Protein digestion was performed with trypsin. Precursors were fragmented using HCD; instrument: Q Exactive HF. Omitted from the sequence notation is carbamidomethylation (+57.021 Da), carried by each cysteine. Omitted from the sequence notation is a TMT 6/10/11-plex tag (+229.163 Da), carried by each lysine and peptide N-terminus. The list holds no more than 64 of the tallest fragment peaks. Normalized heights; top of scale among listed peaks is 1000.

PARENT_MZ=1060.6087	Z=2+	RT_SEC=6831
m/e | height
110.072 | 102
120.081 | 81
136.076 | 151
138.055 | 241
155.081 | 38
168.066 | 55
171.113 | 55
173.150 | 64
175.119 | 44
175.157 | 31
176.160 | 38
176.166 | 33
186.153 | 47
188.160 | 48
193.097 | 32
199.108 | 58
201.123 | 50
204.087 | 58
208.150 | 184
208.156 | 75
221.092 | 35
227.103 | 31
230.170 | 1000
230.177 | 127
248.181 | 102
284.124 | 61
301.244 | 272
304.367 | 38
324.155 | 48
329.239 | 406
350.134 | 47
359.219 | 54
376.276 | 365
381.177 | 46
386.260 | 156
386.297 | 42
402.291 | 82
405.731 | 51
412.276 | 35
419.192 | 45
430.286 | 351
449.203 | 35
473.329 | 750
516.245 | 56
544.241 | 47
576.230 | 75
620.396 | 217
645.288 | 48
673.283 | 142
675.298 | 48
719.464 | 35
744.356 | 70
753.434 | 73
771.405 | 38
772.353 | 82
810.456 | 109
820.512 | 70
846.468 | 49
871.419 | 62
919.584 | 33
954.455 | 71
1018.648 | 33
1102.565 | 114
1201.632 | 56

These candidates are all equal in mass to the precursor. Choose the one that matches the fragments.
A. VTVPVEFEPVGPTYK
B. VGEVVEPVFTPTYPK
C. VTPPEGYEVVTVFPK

Selected: C, VTPPEGYEVVTVFPK. Totals of matched b and y ions: 3 for A, 4 for B and 13 for C.

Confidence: secure, 99%
Fragment annotation:
- 376.276: y1
- 473.329: y2
- 620.396: y3
- 719.464: y4
- 820.512: y5
- 919.584: y6
- 1018.648: y7
- 329.239: b1
- 430.286: b2
- 753.434: b5
- 810.456: b6
- 1102.565: b8
- 1201.632: b9
- 412.276: b2-H2O
- 301.244: a1
- 402.291: a2
- 171.113: int TP-CO
- 193.097: int GY-CO
- 199.108: int TP
- 201.123: int VT
- 221.092: int GY
- 227.103: int PE
- 284.124: int PEG
- 324.155: int PPE
- 350.134: int EGY
- 381.177: int PPEG
- 449.203: int GYEV
- 544.241: int PPEGY
- 576.230: int PEGYE
- 673.283: int PPEGYE
- 675.298: int PEGYEV
- 120.081: imm F
- 136.076: imm Y
- 230.170: tag ion